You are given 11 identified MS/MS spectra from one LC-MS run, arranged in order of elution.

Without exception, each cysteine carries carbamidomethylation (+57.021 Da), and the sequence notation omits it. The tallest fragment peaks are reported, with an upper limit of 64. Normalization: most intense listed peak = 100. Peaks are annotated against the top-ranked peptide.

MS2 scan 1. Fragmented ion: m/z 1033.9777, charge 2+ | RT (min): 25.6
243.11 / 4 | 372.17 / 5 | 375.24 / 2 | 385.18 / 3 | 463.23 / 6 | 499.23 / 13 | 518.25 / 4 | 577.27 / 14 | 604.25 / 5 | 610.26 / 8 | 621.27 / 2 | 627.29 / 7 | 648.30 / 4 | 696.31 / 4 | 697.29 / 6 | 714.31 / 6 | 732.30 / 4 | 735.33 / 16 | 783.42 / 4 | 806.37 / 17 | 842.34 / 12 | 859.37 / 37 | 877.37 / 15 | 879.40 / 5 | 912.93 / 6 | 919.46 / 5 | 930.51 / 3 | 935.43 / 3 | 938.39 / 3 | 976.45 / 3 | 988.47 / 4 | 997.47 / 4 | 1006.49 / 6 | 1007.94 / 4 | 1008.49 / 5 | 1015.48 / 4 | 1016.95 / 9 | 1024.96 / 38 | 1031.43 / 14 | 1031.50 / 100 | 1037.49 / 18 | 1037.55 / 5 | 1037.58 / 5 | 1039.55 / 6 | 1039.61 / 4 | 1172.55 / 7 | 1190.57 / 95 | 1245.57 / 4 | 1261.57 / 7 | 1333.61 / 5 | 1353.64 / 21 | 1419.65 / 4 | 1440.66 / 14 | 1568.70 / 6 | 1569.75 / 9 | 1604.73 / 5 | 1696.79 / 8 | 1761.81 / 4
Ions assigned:
- 243.11: b2
- 385.18: int QQQ
- 463.23: y4
- 499.23: b4
- 577.27: y5
- 610.26: b5-NH3
- 627.29: b5
- 648.30: y6
- 696.31: b6-H2O
- 697.29: b6-NH3
- 714.31: b6
- 735.33: y7
- 806.37: y8
- 859.37: b7-H2O
- 877.37: b7
- 912.93: y17++
- 919.46: y9
- 988.47: y10-H2O
- 1006.49: y10
- 1024.96: p-H2O++
- 1172.55: y12-H2O
- 1190.57: y12
- 1261.57: b11
- 1353.64: y13
- 1419.65: b13
- 1440.66: y14
- 1568.70: y15
- 1604.73: b15
- 1696.79: y16
Sequence: NQQQQSYPSSLASANSSNR (confident)
Calculated monoisotopic mass: 2065.9413 Da

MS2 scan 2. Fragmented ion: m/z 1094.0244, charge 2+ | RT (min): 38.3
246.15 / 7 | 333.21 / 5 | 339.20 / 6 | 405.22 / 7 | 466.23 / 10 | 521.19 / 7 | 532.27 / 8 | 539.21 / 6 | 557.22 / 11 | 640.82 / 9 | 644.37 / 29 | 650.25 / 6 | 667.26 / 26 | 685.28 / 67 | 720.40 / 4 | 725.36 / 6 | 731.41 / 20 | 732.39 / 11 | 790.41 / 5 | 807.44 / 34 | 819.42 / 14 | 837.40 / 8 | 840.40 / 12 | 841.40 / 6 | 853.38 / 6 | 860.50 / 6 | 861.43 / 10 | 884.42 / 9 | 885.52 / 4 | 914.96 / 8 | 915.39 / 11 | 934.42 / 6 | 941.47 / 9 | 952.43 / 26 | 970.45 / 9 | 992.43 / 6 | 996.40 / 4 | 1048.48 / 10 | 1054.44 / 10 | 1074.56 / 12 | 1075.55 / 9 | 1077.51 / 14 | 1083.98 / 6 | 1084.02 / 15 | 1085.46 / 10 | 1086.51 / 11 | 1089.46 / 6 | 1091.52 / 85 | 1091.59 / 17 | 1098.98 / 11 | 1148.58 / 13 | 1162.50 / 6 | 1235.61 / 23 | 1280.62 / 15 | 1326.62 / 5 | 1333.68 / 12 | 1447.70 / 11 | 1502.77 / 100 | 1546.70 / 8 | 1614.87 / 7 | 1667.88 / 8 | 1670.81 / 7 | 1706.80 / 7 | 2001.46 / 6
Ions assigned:
- 532.27: y4
- 539.21: b5-H2O
- 557.22: b5
- 667.26: b6-H2O
- 685.28: b6
- 732.39: y6
- 861.43: y7
- 914.96: y17++
- 934.42: b9-H2O
- 952.43: b9
- 1148.58: y10
- 1235.61: y11
- 1326.62: b13
- 1502.77: y14
Sequence: EDNPTQPAVSTSVESIQEQK (probable)
Calculated monoisotopic mass: 2186.0339 Da

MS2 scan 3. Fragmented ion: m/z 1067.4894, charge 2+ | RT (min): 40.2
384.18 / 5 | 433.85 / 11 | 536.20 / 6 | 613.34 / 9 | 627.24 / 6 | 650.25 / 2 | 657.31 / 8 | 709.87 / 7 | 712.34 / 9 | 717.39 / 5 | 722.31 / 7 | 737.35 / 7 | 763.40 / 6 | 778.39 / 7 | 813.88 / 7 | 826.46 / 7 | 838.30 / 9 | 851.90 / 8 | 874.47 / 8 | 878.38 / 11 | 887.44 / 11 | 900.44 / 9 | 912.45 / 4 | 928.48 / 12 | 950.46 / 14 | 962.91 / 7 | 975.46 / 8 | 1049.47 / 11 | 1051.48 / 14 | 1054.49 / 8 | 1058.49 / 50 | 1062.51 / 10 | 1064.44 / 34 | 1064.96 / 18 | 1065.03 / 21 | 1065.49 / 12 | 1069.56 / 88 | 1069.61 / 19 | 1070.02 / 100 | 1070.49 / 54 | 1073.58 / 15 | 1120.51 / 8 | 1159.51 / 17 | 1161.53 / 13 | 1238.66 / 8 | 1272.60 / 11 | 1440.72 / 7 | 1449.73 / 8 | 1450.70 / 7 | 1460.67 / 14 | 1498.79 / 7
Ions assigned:
- 657.31: y5
- 975.46: b9
- 1058.49: p-H2O++
- 1159.51: y10
- 1161.53: b11
- 1272.60: y11
- 1460.67: y13
Sequence: ETSDLQSTLGETTNMDVHR (probable)
Calculated monoisotopic mass: 2132.9644 Da

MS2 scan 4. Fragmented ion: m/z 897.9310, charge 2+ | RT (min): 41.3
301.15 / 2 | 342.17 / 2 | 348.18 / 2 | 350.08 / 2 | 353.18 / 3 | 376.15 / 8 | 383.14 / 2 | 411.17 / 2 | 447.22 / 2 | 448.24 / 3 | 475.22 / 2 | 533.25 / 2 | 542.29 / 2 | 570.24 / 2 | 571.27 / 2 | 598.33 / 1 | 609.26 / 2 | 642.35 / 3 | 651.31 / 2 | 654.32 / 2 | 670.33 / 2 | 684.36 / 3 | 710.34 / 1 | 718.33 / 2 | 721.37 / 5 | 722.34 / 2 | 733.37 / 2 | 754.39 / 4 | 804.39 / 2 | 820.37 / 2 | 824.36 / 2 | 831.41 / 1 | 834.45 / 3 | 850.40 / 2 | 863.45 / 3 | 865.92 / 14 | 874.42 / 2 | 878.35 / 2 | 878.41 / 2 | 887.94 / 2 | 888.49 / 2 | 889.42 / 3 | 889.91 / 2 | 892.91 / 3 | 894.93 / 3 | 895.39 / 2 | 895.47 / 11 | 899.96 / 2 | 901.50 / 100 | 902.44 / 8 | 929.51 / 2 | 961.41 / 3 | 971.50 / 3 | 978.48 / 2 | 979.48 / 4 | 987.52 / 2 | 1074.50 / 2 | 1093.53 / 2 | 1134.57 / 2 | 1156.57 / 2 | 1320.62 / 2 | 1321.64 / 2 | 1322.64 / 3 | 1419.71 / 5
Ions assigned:
- 376.15: b3
- 475.22: b4
- 721.37: y6
- 824.36: b7
- 834.45: y7
- 865.92: p-CH4SO++
- 889.42: p-NH3++
- 961.41: b8
- 971.50: y8
- 1074.50: b9
- 1134.57: y9
- 1320.62: y11
- 1419.71: y12
Sequence: M[+15.9949]EVVGEYHIGEFVNR (probable)
Calculated monoisotopic mass: 1793.8407 Da

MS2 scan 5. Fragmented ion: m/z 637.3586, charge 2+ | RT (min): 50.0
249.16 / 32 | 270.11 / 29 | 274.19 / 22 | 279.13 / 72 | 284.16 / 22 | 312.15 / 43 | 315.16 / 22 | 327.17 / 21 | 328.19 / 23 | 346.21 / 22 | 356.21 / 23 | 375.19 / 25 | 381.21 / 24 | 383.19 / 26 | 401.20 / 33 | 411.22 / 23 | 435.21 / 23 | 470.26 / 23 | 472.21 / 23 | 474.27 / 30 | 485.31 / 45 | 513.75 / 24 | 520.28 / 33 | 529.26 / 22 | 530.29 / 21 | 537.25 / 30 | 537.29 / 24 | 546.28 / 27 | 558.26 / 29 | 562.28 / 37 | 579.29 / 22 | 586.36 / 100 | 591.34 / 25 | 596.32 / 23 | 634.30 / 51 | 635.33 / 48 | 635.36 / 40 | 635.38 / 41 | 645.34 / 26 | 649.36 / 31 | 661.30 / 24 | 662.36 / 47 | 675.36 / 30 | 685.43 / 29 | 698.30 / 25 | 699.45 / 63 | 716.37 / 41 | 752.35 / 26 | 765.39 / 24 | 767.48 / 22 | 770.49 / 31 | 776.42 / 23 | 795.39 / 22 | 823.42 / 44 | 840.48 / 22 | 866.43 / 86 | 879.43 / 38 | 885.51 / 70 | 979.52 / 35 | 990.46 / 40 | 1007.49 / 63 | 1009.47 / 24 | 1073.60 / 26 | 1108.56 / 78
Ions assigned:
- 586.36: y5
- 699.45: y6
- 770.49: y7
- 885.51: y8
- 1073.60: y10
Sequence: LSSTDALGQILR (probable)
Calculated monoisotopic mass: 1272.7038 Da

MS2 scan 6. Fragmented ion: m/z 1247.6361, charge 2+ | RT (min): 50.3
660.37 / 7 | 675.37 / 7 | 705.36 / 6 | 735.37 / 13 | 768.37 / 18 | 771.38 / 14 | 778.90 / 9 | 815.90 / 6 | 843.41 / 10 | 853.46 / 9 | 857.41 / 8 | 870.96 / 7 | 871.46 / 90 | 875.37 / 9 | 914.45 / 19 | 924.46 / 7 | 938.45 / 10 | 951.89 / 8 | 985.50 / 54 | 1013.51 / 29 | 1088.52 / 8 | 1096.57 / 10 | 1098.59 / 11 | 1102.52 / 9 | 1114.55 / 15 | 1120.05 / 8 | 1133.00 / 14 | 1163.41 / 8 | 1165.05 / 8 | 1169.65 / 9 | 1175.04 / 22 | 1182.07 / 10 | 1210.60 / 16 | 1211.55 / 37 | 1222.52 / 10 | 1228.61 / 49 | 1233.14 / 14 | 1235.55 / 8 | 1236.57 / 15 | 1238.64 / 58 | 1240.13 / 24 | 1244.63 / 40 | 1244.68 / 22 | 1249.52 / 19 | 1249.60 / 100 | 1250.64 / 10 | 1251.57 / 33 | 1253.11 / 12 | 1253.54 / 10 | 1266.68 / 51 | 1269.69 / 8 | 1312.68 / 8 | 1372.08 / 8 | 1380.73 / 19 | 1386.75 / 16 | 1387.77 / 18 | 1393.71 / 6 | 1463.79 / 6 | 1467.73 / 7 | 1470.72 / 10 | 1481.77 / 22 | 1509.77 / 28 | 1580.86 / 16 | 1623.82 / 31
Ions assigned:
- 660.37: y6
- 843.41: b8
- 853.46: y8-H2O
- 871.46: y8
- 914.45: b9
- 985.50: y9
- 1013.51: b10
- 1096.57: b11-H2O
- 1098.59: y10
- 1114.55: b11
- 1169.65: y11
- 1210.60: b12-H2O
- 1228.61: b12
- 1238.64: p-H2O++
- 1266.68: y12
- 1380.73: y13
- 1481.77: y14
- 1509.77: b15
- 1580.86: y15
- 1623.82: b16
Sequence: LLEEASEAAVTNPALNPNGEVVTR (probable)
Calculated monoisotopic mass: 2493.2711 Da

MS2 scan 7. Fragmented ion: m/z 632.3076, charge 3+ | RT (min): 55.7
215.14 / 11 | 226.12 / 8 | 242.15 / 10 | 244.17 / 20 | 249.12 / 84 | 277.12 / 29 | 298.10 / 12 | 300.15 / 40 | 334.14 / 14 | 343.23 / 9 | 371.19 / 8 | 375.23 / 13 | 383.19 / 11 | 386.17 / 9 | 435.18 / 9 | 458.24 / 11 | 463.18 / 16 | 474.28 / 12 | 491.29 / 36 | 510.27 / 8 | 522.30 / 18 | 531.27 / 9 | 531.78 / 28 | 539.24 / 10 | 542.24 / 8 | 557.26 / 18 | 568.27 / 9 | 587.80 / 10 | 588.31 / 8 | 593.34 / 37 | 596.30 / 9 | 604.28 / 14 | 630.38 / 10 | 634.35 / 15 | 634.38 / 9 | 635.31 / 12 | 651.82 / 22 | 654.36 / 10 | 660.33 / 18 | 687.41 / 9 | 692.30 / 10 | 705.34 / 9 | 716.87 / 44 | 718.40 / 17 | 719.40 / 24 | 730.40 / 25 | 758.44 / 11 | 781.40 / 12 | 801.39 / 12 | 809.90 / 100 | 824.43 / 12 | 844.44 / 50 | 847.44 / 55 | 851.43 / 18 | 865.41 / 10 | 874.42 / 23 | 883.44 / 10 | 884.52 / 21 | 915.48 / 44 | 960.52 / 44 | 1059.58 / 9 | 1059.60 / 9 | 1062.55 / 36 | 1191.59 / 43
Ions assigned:
- 242.15: int LQ
- 249.12: a2
- 277.12: b2
- 300.15: int GEL
- 334.14: b3
- 371.19: int ELQ
- 375.23: y3
- 458.24: y8++
- 463.18: b4
- 522.30: y4
- 531.78: y9++
- 593.34: y5
- 596.30: y10++
- 651.82: y11-NH3++
- 660.33: y11++
- 716.87: y12++
- 730.40: y6
- 781.40: y13++
- 801.39: y14-NH3++
- 809.90: y14++
- 844.44: y7
- 865.41: y15-H2O++
- 874.42: y15++
- 915.48: y8
- 1062.55: y9
- 1191.59: y10
Sequence: FEGELQEFANHAFSLR (confident)
Calculated monoisotopic mass: 1893.9010 Da

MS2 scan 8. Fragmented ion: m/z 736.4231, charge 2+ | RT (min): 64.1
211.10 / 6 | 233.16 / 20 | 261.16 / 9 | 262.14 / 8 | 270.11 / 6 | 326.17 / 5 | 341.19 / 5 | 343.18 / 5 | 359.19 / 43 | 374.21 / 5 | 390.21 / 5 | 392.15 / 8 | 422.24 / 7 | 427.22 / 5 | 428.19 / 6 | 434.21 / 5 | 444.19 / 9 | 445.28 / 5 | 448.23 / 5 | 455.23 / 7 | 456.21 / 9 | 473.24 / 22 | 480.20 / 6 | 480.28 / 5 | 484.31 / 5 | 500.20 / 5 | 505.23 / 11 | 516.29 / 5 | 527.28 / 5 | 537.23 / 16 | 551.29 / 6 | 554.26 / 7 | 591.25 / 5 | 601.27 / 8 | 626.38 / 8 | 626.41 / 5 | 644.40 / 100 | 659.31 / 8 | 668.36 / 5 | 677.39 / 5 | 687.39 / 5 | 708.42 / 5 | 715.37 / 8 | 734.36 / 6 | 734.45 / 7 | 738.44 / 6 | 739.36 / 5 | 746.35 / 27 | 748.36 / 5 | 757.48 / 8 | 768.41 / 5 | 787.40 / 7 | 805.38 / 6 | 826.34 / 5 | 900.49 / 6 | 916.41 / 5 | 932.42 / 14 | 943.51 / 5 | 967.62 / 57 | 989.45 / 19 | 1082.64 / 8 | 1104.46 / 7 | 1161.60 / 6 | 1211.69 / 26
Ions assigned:
- 233.16: a2
- 261.16: b2
- 390.21: b3
- 392.15: int FED
- 484.31: y9++
- 505.23: b4
- 626.38: y6-H2O
- 644.40: y6
- 715.37: b6
- 757.48: y7
- 967.62: y9
- 1082.64: y10
- 1211.69: y11
Sequence: LFEDPLIPLSSIK (probable)
Calculated monoisotopic mass: 1470.8334 Da

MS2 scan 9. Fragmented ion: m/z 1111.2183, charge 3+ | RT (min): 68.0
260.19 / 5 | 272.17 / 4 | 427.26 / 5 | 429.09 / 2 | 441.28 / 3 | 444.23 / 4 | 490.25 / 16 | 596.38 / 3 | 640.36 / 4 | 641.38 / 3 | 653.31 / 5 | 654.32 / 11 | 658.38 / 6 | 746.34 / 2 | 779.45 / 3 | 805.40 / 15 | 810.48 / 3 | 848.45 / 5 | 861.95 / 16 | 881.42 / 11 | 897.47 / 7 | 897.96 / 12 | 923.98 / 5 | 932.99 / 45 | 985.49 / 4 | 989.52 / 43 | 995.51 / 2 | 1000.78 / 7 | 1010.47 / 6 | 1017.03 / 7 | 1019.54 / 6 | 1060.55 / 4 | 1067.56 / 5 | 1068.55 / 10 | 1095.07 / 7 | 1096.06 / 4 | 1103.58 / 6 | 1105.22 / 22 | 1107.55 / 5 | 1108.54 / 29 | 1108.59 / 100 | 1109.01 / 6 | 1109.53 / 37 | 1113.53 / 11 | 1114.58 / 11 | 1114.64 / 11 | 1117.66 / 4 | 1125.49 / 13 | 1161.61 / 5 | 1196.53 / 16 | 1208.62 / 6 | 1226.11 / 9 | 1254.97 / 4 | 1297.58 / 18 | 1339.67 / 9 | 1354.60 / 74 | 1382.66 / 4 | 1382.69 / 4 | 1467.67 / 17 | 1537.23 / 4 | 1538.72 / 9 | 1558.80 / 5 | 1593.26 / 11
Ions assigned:
- 260.19: y2
- 444.23: int CLGL
- 490.25: y4
- 653.31: y5
- 805.40: b16++
- 861.95: b17++
- 881.42: y7
- 897.47: b18++
- 897.96: b18++ M+1
- 923.98: b19-H2O++
- 932.99: b19++
- 989.52: b20++
- 1010.47: y8
- 1068.55: b22++
- 1095.07: b23-H2O++
- 1105.22: p-H2O+++
- 1125.49: y9
- 1196.53: y10
- 1226.11: b25++
- 1297.58: y11
- 1354.60: y12
- 1382.66: b13
- 1467.67: y13
- 1538.72: y14
- 1593.26: b31++
Sequence: STSVEVIQHGACLGLGLAALGTADEDIYDDIK (probable)
Calculated monoisotopic mass: 3330.6290 Da

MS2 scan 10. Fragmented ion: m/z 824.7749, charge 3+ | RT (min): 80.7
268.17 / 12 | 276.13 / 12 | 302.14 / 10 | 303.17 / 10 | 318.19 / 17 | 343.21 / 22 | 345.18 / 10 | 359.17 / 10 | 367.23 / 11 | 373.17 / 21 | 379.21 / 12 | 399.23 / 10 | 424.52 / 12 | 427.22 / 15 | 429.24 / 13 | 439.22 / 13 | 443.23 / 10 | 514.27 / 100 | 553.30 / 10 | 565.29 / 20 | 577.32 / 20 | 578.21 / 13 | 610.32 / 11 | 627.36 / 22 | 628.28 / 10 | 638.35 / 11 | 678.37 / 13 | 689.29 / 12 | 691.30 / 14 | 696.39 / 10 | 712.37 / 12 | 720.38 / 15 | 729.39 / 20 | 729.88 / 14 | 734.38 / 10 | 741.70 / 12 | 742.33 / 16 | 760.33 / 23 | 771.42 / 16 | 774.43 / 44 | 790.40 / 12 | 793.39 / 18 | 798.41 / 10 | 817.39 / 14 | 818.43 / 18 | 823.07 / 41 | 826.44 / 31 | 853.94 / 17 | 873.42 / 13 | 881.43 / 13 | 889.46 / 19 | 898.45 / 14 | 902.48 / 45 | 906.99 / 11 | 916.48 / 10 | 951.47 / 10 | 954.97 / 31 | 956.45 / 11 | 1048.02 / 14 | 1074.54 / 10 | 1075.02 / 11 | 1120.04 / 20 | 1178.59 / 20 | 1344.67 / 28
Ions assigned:
- 367.23: b4-H2O
- 427.22: int PSLE
- 514.27: y4
- 627.36: y5
- 720.38: y18+++
- 774.43: y6
- 902.48: y7
- 1344.67: b12
Sequence: LLSAEFQPSLEELIQFLPQNR (probable)
Calculated monoisotopic mass: 2471.3060 Da

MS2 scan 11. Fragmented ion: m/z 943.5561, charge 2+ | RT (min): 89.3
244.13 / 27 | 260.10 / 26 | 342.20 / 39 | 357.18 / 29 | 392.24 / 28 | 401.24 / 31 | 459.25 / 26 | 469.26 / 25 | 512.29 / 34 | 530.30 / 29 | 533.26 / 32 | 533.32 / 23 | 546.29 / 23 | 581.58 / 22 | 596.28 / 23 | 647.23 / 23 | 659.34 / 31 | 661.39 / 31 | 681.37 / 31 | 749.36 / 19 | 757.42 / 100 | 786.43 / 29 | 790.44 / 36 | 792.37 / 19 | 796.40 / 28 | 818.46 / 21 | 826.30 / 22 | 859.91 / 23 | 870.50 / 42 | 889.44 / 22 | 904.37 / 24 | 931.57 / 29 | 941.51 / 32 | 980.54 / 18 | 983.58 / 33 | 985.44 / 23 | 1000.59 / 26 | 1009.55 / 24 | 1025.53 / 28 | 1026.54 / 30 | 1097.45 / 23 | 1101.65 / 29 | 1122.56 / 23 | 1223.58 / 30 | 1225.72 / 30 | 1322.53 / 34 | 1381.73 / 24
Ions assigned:
- 401.24: b4
- 530.30: b5-H2O
- 661.39: b6
- 757.42: y7
- 790.44: b7
- 870.50: y8
- 983.58: y9
- 1225.72: y11
Sequence: SLLSFIEILIPIAQNSK (probable)
Calculated monoisotopic mass: 1885.0925 Da

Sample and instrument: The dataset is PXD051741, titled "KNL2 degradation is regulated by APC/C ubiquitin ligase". Taxon: Arabidopsis thaliana. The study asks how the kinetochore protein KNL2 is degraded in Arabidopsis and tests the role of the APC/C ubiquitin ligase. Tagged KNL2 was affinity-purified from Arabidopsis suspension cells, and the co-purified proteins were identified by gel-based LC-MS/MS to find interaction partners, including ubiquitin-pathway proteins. Experimental condition: extract: IgG bead affinity purification, in-gel tryptic digest. The protease here was trypsin. The peptides were measured on maXis.